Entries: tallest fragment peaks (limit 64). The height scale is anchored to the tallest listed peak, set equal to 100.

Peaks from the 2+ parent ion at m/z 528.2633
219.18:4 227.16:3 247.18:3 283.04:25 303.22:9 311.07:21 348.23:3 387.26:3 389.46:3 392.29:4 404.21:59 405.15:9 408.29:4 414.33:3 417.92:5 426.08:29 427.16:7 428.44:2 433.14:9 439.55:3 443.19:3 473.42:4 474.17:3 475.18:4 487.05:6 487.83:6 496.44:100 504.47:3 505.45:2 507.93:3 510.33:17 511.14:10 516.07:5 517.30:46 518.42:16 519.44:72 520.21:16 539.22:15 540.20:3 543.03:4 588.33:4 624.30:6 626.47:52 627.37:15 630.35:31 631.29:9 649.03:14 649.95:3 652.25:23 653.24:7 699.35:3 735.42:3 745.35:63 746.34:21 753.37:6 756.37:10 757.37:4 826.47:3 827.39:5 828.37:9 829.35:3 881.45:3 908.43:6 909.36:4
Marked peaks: 303.22 y2, 404.21 y3, 517.30 y4, 630.35 y5, 745.35 y6, 908.43 y7, 311.07 b2, 426.08 b3, 539.22 b4, 652.25 b5, 753.37 b6, 881.45 b7, 387.26 y3-NH3, 283.04 a2, 624.30 a5, 519.44 parent-H2O²⁺, 405.15 y3 isotope, 427.16 b3 isotope, 518.42 y4 isotope, 540.20 b4 isotope, 631.29 y5 isotope, 653.24 b5 isotope, 746.34 y6 isotope, 909.36 y7 isotope
First choice: M[Oxidation]YDLLTQR
Assignment confidence: very strong, 99%
Calculated mass: 1054.5117 Da; Error: +0.3 ppm; Explained intensity: 58%; Cleavages seen: 7 of 7; Precursor neutral mass: 1054.512 Da

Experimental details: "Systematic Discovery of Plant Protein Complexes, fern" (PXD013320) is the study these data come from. Origin (species): Ceratopteris richardii. The sample: run type: fraction series; material: frond extract; extract: native extract, size exclusion chromatography. Digestion enzyme: trypsin. These spectra were measured on Orbitrap Fusion. Low-resolution MS/MS; allow 0.5 m/z on fragment masses.